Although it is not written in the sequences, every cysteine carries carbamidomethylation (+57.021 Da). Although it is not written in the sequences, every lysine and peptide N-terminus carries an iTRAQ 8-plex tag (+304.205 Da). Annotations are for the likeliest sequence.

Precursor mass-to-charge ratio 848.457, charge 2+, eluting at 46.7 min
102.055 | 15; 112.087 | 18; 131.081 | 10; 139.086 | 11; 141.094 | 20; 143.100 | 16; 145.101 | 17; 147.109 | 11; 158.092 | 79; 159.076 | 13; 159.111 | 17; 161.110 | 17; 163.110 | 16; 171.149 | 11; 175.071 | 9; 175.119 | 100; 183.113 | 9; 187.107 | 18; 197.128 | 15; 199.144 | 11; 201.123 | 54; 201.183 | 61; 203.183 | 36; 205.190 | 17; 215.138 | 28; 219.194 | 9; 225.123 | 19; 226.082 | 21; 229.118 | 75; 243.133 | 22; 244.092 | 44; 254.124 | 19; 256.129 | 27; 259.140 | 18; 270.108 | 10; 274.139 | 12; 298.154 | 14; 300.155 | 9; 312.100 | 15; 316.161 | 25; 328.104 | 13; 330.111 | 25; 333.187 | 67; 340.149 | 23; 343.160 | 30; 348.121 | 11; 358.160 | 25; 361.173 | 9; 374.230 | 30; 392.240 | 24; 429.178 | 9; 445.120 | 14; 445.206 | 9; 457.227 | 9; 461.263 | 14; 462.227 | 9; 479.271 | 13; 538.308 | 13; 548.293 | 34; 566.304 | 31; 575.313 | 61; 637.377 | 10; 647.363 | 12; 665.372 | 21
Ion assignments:
175.119,y1
158.092,y1-NH3
333.187,y3
575.313,y5
548.293,b3-H2O
566.304,b3
256.129,internal SSV-H2O
316.161,y3-NH3
358.160,internal ELD
392.240,b1
340.149,internal ELD-H2O
665.372,b4
259.140,y2-NH3
112.087,imm R-NH3
102.055,imm E
461.263,b2-H2O
538.308,a3
479.271,b2
647.363,b4-H2O
274.139,internal SSV
637.377,a4
462.227,y4
300.155,internal LEG
457.227,internal VELD
445.206,y4-NH3
Top candidate: SSSVVELDLEGTR
Reliability: 99%
Next best: none close
PTMs: only the fixed ones | Formula: C64[13C]7H122N19[15N]O27 | Share of listed intensity explained: 46% | Backbone bonds with an ion: 8 of 12 | Precursor neutral mass: 1694.899 Da | Order not fixed by the main ion series: V5-D8, G11-T12

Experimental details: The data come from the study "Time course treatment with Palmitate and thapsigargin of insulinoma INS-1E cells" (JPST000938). The sample was prepared from Rattus rattus. Recorded for this sample: material: INS-1E insulinoma cells; strain: INS-1E. Protease used: trypsin. The peptide ions were fragmented by HCD; the mass spectrometer was LTQ Orbitrap Velos.